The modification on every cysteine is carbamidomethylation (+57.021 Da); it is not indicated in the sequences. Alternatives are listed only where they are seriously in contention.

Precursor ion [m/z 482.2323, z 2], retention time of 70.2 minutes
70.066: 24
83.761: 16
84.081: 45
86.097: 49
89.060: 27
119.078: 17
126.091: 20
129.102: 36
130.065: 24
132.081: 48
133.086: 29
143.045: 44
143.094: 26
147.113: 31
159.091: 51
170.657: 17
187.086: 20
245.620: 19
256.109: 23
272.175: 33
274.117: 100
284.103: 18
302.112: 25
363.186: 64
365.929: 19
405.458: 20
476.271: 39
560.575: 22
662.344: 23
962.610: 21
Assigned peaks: 274.117 a2; 363.186 y3; 159.091 imm W; 86.097 imm L/I; 84.081 imm K-NH3; 476.271 y4; 129.102 y1-H2O; 147.113 y1; 302.112 b2; 662.344 y5; 284.103 b2-H2O
Best hit: DWWITDK
P(correct): 95%
Modified residues: none | Precursor mass error: +0.3 ppm | Intensity explained: 51% | Bond coverage: 4 of 6 | Taxon: Homo sapiens | Cleavage: one end was not made by the enzyme | Order taken from the database: D1-W2, T5-D6

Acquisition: The material is from Homo sapiens. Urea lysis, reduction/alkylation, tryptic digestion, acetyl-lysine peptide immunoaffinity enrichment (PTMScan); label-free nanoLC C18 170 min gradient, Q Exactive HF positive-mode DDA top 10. Sample conditions: strain: SGBS; material: differentiating adipocytes (cells); treatment: adipogenic differentiation; extract: acetyl-lysine immunoaffinity enriched peptides. The sample was digested using trypsin. Mass spectrometer used: Q Exactive HF.